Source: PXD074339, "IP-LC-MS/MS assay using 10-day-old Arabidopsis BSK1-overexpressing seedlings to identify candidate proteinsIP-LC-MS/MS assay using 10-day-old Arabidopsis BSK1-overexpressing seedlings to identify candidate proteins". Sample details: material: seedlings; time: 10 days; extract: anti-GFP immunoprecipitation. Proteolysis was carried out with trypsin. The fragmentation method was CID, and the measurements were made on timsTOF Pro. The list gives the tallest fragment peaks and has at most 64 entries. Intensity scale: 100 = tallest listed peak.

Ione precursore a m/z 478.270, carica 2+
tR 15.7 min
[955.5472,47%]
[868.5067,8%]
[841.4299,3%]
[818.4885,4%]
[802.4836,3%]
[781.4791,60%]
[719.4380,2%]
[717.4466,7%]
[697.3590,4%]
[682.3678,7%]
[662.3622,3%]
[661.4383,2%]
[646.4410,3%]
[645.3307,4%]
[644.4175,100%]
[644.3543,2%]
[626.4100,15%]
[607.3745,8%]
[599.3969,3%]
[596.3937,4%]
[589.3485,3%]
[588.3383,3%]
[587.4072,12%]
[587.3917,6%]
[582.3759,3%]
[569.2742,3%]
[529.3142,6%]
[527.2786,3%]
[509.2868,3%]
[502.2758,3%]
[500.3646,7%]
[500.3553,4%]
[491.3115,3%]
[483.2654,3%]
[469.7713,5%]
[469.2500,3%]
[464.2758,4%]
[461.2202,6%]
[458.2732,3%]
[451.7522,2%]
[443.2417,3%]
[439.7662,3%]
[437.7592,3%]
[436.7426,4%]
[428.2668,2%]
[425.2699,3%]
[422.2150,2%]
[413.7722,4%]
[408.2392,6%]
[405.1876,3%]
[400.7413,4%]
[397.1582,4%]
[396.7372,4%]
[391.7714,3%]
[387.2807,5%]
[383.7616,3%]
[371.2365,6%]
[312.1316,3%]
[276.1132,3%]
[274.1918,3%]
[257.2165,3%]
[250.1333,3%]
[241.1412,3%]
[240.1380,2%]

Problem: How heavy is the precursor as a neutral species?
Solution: It comes to 954.525 Da, via (m/z − 1.00728) × 2.

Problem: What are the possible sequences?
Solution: SSHGSLLVR
Probability correct: 99%

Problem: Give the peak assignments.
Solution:
274.1918 y2
312.1316 b3
387.2807 y3
500.3553 y4
569.2742 b6
587.3917 y5
626.4100 y6-H2O
644.4175 y6
682.3678 b7
781.4791 y7
868.5067 y8
955.5472 p

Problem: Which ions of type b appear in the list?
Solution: b3, b6 and b7.

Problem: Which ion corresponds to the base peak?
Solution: The signal at m/z 644.4175 corresponds to y6, namely the last 6 residues (GSLLVR), charge 1+.